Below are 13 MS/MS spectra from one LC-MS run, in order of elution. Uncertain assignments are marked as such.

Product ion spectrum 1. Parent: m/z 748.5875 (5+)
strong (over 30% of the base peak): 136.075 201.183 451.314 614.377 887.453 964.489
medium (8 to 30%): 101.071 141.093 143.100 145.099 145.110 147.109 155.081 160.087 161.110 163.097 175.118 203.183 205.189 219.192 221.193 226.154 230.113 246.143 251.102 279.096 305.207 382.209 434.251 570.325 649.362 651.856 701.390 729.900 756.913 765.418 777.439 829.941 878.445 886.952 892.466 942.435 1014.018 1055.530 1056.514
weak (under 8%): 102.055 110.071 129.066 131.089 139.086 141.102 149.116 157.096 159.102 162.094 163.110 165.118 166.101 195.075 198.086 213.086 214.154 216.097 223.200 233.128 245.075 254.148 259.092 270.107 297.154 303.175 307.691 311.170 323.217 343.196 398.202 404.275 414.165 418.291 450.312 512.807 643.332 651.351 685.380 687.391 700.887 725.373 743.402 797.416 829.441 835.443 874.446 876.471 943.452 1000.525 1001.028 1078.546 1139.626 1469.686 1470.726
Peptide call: [iTRAQ8plex]-ETGK[iTRAQ8plex]DYVGAEDPGVQ[Deamidated]SVTQIYN[Deamidated]YYK[iTRAQ8plex]
ID confidence: possible, 55%
Also possible: [iTRAQ8plex]-ETGK[iTRAQ8plex]DYVGAEDPGVQSVTQIYN[Deamidated]YYK[iTRAQ8plex] isolated at M+1 [unlikely, 30%]; [iTRAQ8plex]-ETGK[iTRAQ8plex]DYVGAEDPGVQSVTQ[Deamidated]IYN[Deamidated]YYK[iTRAQ8plex] [unlikely, 15%]
Assignments (best match):
m/z 136.08: imm Y
m/z 887.45: b11++
m/z 451.31: y1
m/z 614.38: y2
m/z 964.49: b13++
m/z 570.33: b5++
m/z 230.11: internal TQ
m/z 701.39: b7++
m/z 892.47: y4
m/z 651.86: b6++
m/z 251.10: internal DY-CO
m/z 829.94: b10++
m/z 101.07: imm Q
m/z 729.90: b8++
m/z 777.44: y3
m/z 1014.02: b14++
m/z 155.08: internal PG
m/z 765.42: b9++
m/z 434.25: b1
m/z 1055.53: y5
m/z 878.45: b11-H2O++
m/z 279.10: internal DY
m/z 756.91: b9-NH3++
m/z 129.07: internal GA
m/z 307.69: y2++
m/z 102.06: imm E
m/z 254.15: internal PGV
m/z 343.20: internal TQI
m/z 213.09: internal DP
m/z 245.08: internal ED
m/z 1078.55: b15++
m/z 512.81: b4++
m/z 157.10: internal VG
m/z 270.11: internal DPG

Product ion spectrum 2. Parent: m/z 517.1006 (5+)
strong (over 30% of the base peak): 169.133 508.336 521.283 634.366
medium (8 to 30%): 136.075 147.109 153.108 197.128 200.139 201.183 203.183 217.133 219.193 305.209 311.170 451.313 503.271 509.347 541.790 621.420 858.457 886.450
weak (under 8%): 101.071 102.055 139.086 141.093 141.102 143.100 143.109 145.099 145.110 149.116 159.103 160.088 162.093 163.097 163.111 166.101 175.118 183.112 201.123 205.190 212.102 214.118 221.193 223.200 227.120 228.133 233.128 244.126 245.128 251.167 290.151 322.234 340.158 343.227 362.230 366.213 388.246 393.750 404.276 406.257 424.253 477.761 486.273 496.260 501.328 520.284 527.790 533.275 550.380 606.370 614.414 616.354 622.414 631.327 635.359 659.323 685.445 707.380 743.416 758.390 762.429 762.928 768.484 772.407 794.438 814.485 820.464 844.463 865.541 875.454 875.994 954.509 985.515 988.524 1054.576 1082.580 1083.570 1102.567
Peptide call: [iTRAQ8plex]-TDIPVNIYRPNQPFIGK[iTRAQ8plex] isolated at M+1
ID confidence: confident, 99%
Bond coverage: 11 of 16
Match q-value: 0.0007
Residues whose order the peaks leave open: P4-V5, N6-I7, Y8-N11
Assignments:
m/z 521.28: b2
m/z 508.34: y2
m/z 634.37: b3
m/z 451.31: y1
m/z 621.42: y3
m/z 311.17: internal PVN
m/z 305.21: tag ion
m/z 136.08: imm Y
m/z 503.27: b2-H2O
m/z 406.26: b1
m/z 101.07: imm Q
m/z 875.99: y12++
m/z 340.16: internal PNQ
m/z 616.35: b3-H2O
m/z 762.93: y10++ isotope
m/z 794.44: b11++
m/z 865.54: y5
m/z 606.37: a3
m/z 768.48: y4
m/z 762.43: y10++
m/z 743.42: internal PVNIYR
m/z 424.25: internal IPVN
m/z 496.26: internal RPNQ

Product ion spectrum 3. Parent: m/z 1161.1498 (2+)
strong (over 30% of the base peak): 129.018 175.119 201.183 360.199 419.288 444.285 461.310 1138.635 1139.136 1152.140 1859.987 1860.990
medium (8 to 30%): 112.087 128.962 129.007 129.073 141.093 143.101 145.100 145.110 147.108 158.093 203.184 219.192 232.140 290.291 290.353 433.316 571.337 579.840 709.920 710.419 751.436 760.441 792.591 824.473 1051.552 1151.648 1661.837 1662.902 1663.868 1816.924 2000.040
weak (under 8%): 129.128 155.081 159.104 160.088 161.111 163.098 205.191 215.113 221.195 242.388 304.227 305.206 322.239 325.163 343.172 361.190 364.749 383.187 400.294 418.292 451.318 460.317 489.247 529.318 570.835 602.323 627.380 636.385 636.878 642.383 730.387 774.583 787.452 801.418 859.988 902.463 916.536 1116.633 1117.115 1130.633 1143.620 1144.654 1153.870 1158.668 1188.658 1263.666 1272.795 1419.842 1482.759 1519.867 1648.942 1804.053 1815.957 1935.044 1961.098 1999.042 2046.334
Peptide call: [iTRAQ8plex]-RPTPSTITLFTAGALEQGR isolated at M+1
ID confidence: confident, 99%
Bond coverage: 13 of 18
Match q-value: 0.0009
Residues whose order the peaks leave open: P2-I7
Assignments:
m/z 461.31: b1
m/z 1860.99: y18 isotope
m/z 360.20: y3
m/z 175.12: y1
m/z 1152.14: parent-NH3++
m/z 1859.99: y18
m/z 232.14: y2
m/z 112.09: imm R-NH3
m/z 1151.65: parent-H2O++
m/z 824.47: b13++
m/z 158.09: y1-NH3
m/z 751.44: b11-H2O++
m/z 760.44: b11++
m/z 710.42: b10++ isotope
m/z 709.92: b10++
m/z 433.32: a1
m/z 627.38: b9-H2O++
m/z 636.39: b9++
m/z 787.45: b12-NH3++
m/z 343.17: y3-NH3
m/z 1263.67: y12
m/z 1961.10: b16
m/z 801.42: y8
m/z 642.38: b3-NH3
m/z 859.99: b14++
m/z 602.32: y5
m/z 730.39: y7
m/z 215.11: y2-NH3
m/z 902.46: y9
m/z 1519.87: b11
m/z 916.54: b15++
m/z 489.25: y4
m/z 1158.67: b8

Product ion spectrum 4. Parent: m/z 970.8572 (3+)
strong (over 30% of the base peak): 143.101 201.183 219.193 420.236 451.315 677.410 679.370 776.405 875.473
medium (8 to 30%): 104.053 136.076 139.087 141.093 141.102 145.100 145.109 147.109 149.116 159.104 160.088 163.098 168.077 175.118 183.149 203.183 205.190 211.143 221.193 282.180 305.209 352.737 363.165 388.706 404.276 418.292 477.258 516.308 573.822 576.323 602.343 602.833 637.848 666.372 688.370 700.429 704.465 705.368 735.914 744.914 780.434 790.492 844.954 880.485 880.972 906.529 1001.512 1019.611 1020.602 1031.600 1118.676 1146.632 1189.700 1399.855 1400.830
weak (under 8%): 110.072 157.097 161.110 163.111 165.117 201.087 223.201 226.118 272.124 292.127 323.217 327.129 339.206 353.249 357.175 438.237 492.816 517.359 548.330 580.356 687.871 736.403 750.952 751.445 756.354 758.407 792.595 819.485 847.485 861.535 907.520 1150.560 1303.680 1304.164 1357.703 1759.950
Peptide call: [iTRAQ8plex]-DGVEAVGSMGSDTPLAVLSDRPK[iTRAQ8plex] isolated at M+1
ID confidence: confident, 99%
Bond coverage: 16 of 22
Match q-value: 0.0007
Residues whose order the peaks leave open: G7-M9, G10-D12, P14-L15, R21-P22
Assignments:
m/z 451.32: y1
m/z 420.24: b1
m/z 776.41: b5
m/z 875.47: b6
m/z 1019.61: y6
m/z 1399.86: y10
m/z 305.21: tag ion
m/z 705.37: b4
m/z 704.47: y3
m/z 906.53: y5
m/z 576.32: b3
m/z 700.43: y10++
m/z 880.49: y14++
m/z 1118.68: y7
m/z 352.74: y3++
m/z 1189.70: y8
m/z 477.26: b2
m/z 104.05: imm M
m/z 282.18: internal PLA
m/z 1001.51: b8-H2O
m/z 750.95: y11++
m/z 758.41: b5-H2O
m/z 548.33: a3
m/z 1759.95: y14
m/z 357.18: internal GVEA
m/z 1150.56: b9
m/z 819.49: y4

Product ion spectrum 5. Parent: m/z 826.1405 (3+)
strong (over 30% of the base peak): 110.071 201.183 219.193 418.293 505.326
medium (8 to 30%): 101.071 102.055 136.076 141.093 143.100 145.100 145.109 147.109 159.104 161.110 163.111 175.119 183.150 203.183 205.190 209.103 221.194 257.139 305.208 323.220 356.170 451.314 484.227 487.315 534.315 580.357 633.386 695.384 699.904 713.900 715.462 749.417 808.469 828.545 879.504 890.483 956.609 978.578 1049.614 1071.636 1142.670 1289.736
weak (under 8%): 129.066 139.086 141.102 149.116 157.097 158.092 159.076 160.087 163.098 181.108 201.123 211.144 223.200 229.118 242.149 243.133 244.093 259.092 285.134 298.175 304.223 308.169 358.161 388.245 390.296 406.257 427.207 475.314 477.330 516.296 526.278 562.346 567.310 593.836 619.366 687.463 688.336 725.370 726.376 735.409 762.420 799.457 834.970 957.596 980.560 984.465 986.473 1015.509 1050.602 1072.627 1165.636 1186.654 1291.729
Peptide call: [iTRAQ8plex]-LSPIIQN[Deamidated]AFHAVAIDEK[iTRAQ8plex] isolated at M+1
ID confidence: likely, 70%
Also possible: [iTRAQ8plex]-LSPIIQ[Deamidated]NAFHAVAIDEK[iTRAQ8plex] isolated at M+1 [unlikely, 15%]
Assignments (best match):
m/z 110.07: imm H
m/z 418.29: b1
m/z 505.33: b2
m/z 879.50: y5
m/z 451.31: y1
m/z 580.36: y2
m/z 713.90: b10++
m/z 715.46: b4
m/z 305.21: tag ion
m/z 828.55: b5
m/z 487.32: b2-H2O
m/z 1289.74: b9
m/z 978.58: y6
m/z 695.38: y3
m/z 749.42: b11++
m/z 1049.61: y7
m/z 1142.67: b8
m/z 209.10: internal HA
m/z 101.07: imm Q
m/z 356.17: internal AFH
m/z 257.14: internal FH-CO
m/z 956.61: b6
m/z 1071.64: b7
m/z 808.47: y4
m/z 183.15: internal PI-CO
m/z 102.06: imm E
m/z 211.14: internal PI
m/z 390.30: a1
m/z 242.15: internal IQ
m/z 285.13: internal FH
m/z 427.21: internal AFHA
m/z 181.11: internal HA-CO
m/z 687.46: a4
m/z 562.35: y2-H2O
m/z 477.33: a2
m/z 298.18: internal SPI
m/z 593.84: y8++
m/z 358.16: internal IDE
m/z 201.12: internal ID-CO
m/z 308.17: internal HAV
m/z 244.09: internal QN[Deamidated]
m/z 567.31: internal PIIQN[Deamidated]
m/z 516.30: y7-H2O++
m/z 229.12: internal ID
m/z 1186.65: y8

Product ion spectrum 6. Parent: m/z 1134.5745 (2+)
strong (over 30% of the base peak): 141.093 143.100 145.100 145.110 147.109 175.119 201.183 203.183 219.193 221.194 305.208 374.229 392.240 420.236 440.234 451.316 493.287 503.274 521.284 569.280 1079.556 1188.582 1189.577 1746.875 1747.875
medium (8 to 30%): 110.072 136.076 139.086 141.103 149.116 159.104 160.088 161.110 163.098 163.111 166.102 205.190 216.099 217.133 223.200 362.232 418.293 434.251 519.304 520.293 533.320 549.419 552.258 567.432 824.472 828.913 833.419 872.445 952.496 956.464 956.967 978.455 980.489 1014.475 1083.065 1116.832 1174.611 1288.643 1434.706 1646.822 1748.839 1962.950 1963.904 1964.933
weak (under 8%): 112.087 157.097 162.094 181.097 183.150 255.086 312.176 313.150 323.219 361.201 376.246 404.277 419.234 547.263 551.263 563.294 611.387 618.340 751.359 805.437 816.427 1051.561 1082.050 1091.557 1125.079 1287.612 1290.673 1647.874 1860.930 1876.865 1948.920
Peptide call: [iTRAQ8plex]-SQ[Deamidated]PSQFVPIFFDEAGHR isolated at M+1
ID confidence: probable, 90%
Bond coverage: 11 of 16
Residues whose order the peaks leave open: S4-Q5, P8-I9, F10-D12, A14-G15
Assignments:
m/z 175.12: y1
m/z 521.28: b2
m/z 392.24: b1
m/z 569.28: y5
m/z 1189.58: y10 isotope
m/z 1188.58: y10
m/z 1747.88: y15 isotope
m/z 493.29: a2
m/z 1079.56: b7
m/z 1746.88: y15
m/z 440.23: y4
m/z 305.21: tag ion
m/z 503.27: b2-H2O
m/z 110.07: imm H
m/z 980.49: b6
m/z 833.42: b5
m/z 1434.71: y12
m/z 952.50: a6
m/z 978.46: y8
m/z 552.26: y5-NH3
m/z 551.26: y5-H2O
m/z 1051.56: a7
m/z 312.18: y2
m/z 1125.08: parent-H2O++
m/z 618.34: b3
m/z 805.44: a5
m/z 313.15: internal PSQ
m/z 112.09: imm R-NH3

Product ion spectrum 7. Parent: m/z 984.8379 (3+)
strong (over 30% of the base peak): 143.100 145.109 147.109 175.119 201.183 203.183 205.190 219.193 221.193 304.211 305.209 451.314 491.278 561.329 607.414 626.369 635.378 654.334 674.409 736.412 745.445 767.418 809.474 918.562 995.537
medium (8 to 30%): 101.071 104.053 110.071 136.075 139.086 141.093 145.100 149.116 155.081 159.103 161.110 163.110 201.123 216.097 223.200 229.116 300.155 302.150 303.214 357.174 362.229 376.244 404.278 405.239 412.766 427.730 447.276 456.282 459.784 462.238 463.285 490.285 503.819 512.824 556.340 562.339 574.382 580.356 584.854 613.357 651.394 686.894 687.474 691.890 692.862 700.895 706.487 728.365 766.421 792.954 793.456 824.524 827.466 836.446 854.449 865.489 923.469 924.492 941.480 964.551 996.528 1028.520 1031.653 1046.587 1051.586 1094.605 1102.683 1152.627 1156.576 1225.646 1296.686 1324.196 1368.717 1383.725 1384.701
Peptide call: [iTRAQ8plex]-GEYLSSSQLDALSAMVADSN[Deamidated]K[iTRAQ8plex]R isolated at M+1
ID confidence: probable, 85%
Bond coverage: 18 of 21
Residues whose order the peaks leave open: L9-D10, A11-L12, S19-N20
Assignments:
m/z 304.21: y2++
m/z 607.41: y2
m/z 767.42: b4
m/z 491.28: b2
m/z 654.33: b3
m/z 305.21: tag ion
m/z 175.12: y1
m/z 995.54: y6
m/z 809.47: y4
m/z 1384.70: b10
m/z 405.24: y4++
m/z 362.23: b1
m/z 854.45: b5
m/z 1383.73: y10
m/z 1094.61: y7
m/z 1225.65: y8
m/z 1156.58: b8
m/z 836.45: b5-H2O
m/z 941.48: b6
m/z 136.08: imm Y
m/z 923.47: b6-H2O
m/z 302.15: internal AMV
m/z 463.29: a2
m/z 924.49: y5
m/z 1296.69: y9
m/z 101.07: imm Q
m/z 104.05: imm M
m/z 300.16: internal LDA
m/z 1028.52: b7
m/z 357.17: internal QLD

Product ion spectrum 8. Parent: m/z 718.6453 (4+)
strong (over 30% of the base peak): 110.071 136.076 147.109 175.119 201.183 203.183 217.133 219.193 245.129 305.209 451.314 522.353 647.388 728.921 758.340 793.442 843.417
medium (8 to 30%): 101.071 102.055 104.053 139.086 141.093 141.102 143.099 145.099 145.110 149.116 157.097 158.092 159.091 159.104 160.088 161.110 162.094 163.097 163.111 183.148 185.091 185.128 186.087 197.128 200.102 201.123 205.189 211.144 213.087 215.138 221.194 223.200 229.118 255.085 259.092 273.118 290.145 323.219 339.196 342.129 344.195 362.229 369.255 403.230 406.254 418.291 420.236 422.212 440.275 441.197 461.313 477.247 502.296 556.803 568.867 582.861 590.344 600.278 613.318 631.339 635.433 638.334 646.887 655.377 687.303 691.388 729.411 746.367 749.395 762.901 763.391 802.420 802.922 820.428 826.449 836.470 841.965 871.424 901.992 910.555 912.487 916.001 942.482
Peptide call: [iTRAQ8plex]-K[iTRAQ8plex]ALGWEYEPFVVPDEVLN[Deamidated]R isolated at M+1
ID confidence: possible, 40%
Assignments:
m/z 175.12: y1
m/z 136.08: imm Y
m/z 647.39: b6++
m/z 793.44: b8++
m/z 843.42: y7
m/z 305.21: tag ion
m/z 728.92: b7++
m/z 290.15: y2
m/z 631.34: y5
m/z 422.21: y7++
m/z 102.06: imm E
m/z 841.97: b9++
m/z 342.13: internal PDE
m/z 746.37: y6
m/z 582.86: b5++
m/z 461.31: b3++
m/z 441.20: internal VPDE
m/z 159.09: imm W
m/z 273.12: y2-NH3
m/z 158.09: y1-NH3
m/z 369.26: b1++
m/z 942.48: y8
m/z 502.30: y4
m/z 344.20: internal PFV
m/z 403.23: y3

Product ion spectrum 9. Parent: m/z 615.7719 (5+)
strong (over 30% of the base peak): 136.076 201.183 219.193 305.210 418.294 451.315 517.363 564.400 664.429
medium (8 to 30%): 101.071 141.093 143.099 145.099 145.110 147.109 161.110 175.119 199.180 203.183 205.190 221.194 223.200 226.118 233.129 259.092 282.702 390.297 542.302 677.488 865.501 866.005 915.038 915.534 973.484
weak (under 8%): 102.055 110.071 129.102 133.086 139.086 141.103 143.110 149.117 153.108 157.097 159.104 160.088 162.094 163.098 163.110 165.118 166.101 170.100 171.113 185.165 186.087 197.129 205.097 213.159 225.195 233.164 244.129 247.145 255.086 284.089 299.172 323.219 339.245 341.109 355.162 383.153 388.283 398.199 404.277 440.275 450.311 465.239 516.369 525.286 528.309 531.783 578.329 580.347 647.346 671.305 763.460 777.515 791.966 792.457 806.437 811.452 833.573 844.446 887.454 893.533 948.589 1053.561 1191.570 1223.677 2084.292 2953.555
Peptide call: [iTRAQ8plex]-IVFINSDK[iTRAQ8plex]GFVLGQN[Deamidated]GVLLK[iTRAQ8plex]
ID confidence: probable, 90%
Precursor mass error: -2.5 ppm
Bond coverage: 13 of 19
Residues whose order the peaks leave open: N5-K8, L12-Q14, G16-V17
Assignments:
m/z 451.32: y1
m/z 418.29: b1
m/z 517.36: b2
m/z 564.40: y2
m/z 664.43: b3
m/z 305.21: tag ion
m/z 677.49: y3
m/z 866.01: b10++ isotope
m/z 101.07: imm Q
m/z 915.53: b11++ isotope
m/z 865.50: b10++
m/z 390.30: a1
m/z 915.04: b11++
m/z 282.70: y2++
m/z 791.97: b9++
m/z 777.52: b4
m/z 763.46: b8++
m/z 833.57: y5
m/z 299.17: internal LGQ
m/z 948.59: y6
m/z 339.25: y3++

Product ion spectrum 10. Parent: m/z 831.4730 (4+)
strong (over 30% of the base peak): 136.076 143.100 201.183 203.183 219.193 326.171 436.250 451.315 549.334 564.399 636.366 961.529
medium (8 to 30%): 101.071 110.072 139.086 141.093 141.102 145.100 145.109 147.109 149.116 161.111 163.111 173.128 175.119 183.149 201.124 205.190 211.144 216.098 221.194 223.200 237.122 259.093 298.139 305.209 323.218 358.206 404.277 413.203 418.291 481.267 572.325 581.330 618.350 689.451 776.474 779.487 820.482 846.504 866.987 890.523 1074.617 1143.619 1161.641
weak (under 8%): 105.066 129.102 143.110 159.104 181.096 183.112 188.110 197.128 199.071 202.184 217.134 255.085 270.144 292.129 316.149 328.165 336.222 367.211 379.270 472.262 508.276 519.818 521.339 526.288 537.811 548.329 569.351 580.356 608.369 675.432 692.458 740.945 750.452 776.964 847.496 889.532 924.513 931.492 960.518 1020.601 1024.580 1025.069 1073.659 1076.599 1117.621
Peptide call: [iTRAQ8plex]-MLSPLDLSLSLDK[iTRAQ8plex]ETYQSQIK[iTRAQ8plex] isolated at M+1
ID confidence: confident, 99%
Bond coverage: 13 of 20
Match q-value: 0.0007
Residues whose order the peaks leave open: P4-L5, S10-L11, D12-Q17
Assignments:
m/z 451.32: y1
m/z 636.37: b3
m/z 961.53: b6
m/z 326.17: internal PLD
m/z 436.25: b1
m/z 549.33: b2
m/z 564.40: y2
m/z 136.08: imm Y
m/z 618.35: b3-H2O
m/z 305.21: tag ion
m/z 779.49: y4
m/z 846.50: b5
m/z 101.07: imm Q
m/z 1074.62: b7
m/z 413.20: internal SPLD
m/z 298.14: internal DLS-H2O
m/z 890.52: y5-NH3
m/z 1161.64: b8
m/z 675.43: y3-NH3
m/z 526.29: internal PLDLS
m/z 889.53: y5-H2O
m/z 692.46: y3
m/z 1024.58: y12++
m/z 608.37: a3
m/z 521.34: a2
m/z 1117.62: b15-H2O++
m/z 924.51: y10++
m/z 316.15: internal DLS

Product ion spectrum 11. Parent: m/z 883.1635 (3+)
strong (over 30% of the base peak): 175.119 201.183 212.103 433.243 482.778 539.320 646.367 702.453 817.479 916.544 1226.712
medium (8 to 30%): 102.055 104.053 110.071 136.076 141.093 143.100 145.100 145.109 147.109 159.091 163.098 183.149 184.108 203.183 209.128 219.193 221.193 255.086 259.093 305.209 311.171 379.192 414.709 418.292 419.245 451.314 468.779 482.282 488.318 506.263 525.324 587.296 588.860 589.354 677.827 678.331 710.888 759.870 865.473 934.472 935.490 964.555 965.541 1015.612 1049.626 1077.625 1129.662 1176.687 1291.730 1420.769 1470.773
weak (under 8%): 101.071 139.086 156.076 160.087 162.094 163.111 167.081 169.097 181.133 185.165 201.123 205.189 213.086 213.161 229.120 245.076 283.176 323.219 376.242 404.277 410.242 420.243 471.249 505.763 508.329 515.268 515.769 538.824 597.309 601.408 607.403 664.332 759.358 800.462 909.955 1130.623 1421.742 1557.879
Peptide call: [iTRAQ8plex]-RFQEVLVDEPNVVDTISILR isolated at M+1
ID confidence: confident, 99%
Bond coverage: 14 of 19
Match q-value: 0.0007
Residues whose order the peaks leave open: R1-E4, S17-L19
Assignments:
m/z 482.78: b5++
m/z 433.24: b4++
m/z 539.32: b6++
m/z 646.37: b8++
m/z 212.10: internal PN
m/z 702.45: y6
m/z 916.54: y8
m/z 1226.71: y11
m/z 817.48: y7
m/z 175.12: y1
m/z 1291.73: b8
m/z 865.47: b4
m/z 964.56: b5
m/z 1015.61: y9
m/z 588.86: b7++
m/z 311.17: internal PNV
m/z 1129.66: y10
m/z 1077.63: b6
m/z 710.89: b9++
m/z 102.06: imm E
m/z 184.11: internal PN-CO
m/z 1470.77: y13
m/z 1176.69: b7
m/z 488.32: y4
m/z 1420.77: b9
m/z 185.17: internal VL-CO
m/z 201.12: internal IS
m/z 410.24: internal PNVV
m/z 213.16: internal VL
m/z 101.07: imm Q
m/z 601.41: y5
m/z 229.12: internal EV
m/z 245.08: internal DE

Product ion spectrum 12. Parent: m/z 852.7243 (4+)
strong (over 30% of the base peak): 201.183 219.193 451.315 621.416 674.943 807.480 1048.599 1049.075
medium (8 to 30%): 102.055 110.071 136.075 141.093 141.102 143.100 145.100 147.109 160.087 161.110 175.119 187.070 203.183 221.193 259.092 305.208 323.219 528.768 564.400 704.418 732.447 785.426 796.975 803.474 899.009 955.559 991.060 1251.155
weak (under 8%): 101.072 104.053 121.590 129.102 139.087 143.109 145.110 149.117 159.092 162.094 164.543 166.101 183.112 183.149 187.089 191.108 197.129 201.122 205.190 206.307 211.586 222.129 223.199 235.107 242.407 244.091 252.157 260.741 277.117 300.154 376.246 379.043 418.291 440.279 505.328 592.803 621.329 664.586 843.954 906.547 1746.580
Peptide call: [iTRAQ8plex]-SIAQVLK[iTRAQ8plex]DEGFIADFEEVGEGIK[iTRAQ8plex] isolated at M+1
ID confidence: confident, 99%
Bond coverage: 15 of 22
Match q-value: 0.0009
Residues whose order the peaks leave open: S1-I2, A3-Q4, L6-K7, G10-F11, F15-E17, G19-E20
Assignments:
m/z 451.32: y1
m/z 621.42: y3
m/z 1048.60: b14++
m/z 807.48: y5
m/z 674.94: b7++
m/z 305.21: tag ion
m/z 899.01: b11++
m/z 704.42: b4
m/z 102.06: imm E
m/z 955.56: b12++
m/z 796.98: b9++
m/z 564.40: y2
m/z 732.45: b8++
m/z 803.47: b5
m/z 991.06: b13++
m/z 1251.16: b17++
m/z 300.15: internal IAD
m/z 505.33: b2
m/z 906.55: y6
m/z 244.09: internal GEG

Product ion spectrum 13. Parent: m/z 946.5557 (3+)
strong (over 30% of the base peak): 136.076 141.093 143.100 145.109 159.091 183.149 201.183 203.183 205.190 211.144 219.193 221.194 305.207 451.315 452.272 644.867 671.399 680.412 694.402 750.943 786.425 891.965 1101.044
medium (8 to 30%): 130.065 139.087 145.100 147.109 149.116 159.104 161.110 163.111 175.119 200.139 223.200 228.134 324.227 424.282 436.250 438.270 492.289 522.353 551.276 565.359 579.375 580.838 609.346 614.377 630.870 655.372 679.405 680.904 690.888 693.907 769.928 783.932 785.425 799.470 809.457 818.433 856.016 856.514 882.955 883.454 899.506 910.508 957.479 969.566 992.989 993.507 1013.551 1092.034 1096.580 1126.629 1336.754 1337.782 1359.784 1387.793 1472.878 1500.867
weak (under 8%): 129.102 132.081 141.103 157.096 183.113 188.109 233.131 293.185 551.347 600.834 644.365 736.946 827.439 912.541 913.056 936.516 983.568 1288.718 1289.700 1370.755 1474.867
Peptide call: [iTRAQ8plex]-FLNPIRDGAVLPILNLN[Deamidated]GYK[iTRAQ8plex] isolated at M+1
ID confidence: probable, 90%
Bond coverage: 16 of 19
Residues whose order the peaks leave open: P4-D7
Assignments:
m/z 694.40: b10++
m/z 451.32: y1
m/z 644.87: b9++
m/z 136.08: imm Y
m/z 750.94: b11++
m/z 671.40: y3
m/z 680.41: b3 isotope
m/z 452.27: b1
m/z 786.43: y4
m/z 679.41: b3
m/z 1500.87: b11
m/z 228.13: internal GAV
m/z 856.51: b13++ isotope
m/z 1013.55: y6
m/z 1472.88: a11
m/z 856.02: b13++
m/z 799.47: b12++
m/z 438.27: internal LNPI
m/z 899.51: y5
m/z 324.23: internal LPI
m/z 424.28: a1
m/z 1387.79: b10
m/z 580.84: b7++
m/z 1126.63: y7
m/z 565.36: b2
m/z 614.38: y2
m/z 609.35: b8++
m/z 969.57: b15++
m/z 1336.75: y9
m/z 912.54: b14++
m/z 551.35: internal PILNL
m/z 600.83: b8-NH3++
m/z 1288.72: b9
m/z 1370.76: b10-NH3

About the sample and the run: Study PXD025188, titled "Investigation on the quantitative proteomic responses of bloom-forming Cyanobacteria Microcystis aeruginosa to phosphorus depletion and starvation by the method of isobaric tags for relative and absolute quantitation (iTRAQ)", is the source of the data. Organism(s): Microcystis aeruginosa. Digestion protease: trypsin. Spectra were recorded on Q Exactive HF using HCD fragmentation.